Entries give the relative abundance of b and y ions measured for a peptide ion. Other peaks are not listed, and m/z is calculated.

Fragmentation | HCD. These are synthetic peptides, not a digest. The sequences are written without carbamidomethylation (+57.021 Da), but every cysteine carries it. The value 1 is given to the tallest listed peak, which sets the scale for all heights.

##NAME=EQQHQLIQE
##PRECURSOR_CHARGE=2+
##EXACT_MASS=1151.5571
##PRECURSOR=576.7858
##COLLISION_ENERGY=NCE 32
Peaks
148.06[0.46] <y_1>
258.11[0.82] <b_2>
276.12[0.44] <y_2>
523.23[0.17] <b_4>
651.28[0.62] <b_5>
764.37[1.00] <b_6>
877.45[0.56] <b_7>
END

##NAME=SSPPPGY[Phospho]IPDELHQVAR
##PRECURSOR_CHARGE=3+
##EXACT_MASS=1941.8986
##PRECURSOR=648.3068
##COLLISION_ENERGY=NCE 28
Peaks
305.67[0.11] <y_5++>
345.22[0.04] <y_3>
362.22[0.07] <y_6++>
426.74[0.11] <y_7++>
473.28[0.11] <y_4>
532.78[0.07] <y_9++>
610.34[0.11] <y_5>
723.43[0.04] <y_6>
739.35[0.07] <y_12++>
787.87[0.81] <y_13++>
836.40[1.00] <y_14++>
852.47[0.04] <y_7>
884.92[0.11] <y_15++>
1064.55[0.15] <y_9>
END

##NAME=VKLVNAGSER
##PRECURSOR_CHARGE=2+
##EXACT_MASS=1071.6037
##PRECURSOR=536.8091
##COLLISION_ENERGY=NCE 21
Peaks
228.17[0.57] <b_2>
487.27[0.29] <y_9++>
633.30[0.29] <y_6>
732.36[0.43] <y_7>
845.45[1.00] <y_8>
END

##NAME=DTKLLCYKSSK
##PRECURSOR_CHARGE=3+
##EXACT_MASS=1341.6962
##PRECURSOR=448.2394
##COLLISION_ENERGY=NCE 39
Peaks
147.11[0.67] <y_1>
173.09[0.03] <b_3++>
217.08[0.18] <b_2>
234.14[0.42] <y_2>
306.67[0.05] <y_5++>
321.18[1.00] <y_3>
345.18[0.15] <b_3>
386.69[0.24] <y_6++>
443.23[0.32] <y_7++>
449.27[0.48] <y_4>
458.26[0.42] <b_4>
499.77[0.20] <y_8++>
563.82[0.15] <y_9++>
571.34[0.14] <b_5>
612.34[0.52] <y_5>
614.34[0.03] <y_10++>
731.38[0.03] <b_6>
772.37[0.86] <y_6>
885.45[0.36] <y_7>
998.53[0.13] <y_8>
END

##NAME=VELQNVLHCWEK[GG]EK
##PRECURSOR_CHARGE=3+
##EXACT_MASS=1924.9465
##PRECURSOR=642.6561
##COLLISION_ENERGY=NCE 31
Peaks
147.11[0.07] <y_1>
229.12[0.68] <b_2>
276.16[0.04] <y_2>
342.20[0.04] <b_3>
518.29[0.11] <y_3>
565.76[0.12] <y_7++>
584.30[0.03] <b_5>
622.30[0.09] <y_8++>
647.34[0.05] <y_4>
671.83[0.08] <y_9++>
683.37[0.02] <b_6>
728.85[0.38] <y_10++>
792.88[0.30] <y_11++>
833.42[0.09] <y_5>
849.43[1.00] <y_12++>
913.95[0.39] <y_13++>
993.45[0.17] <y_6>
1130.50[0.16] <y_7>
1243.59[0.10] <y_8>
1456.70[0.03] <y_10>
END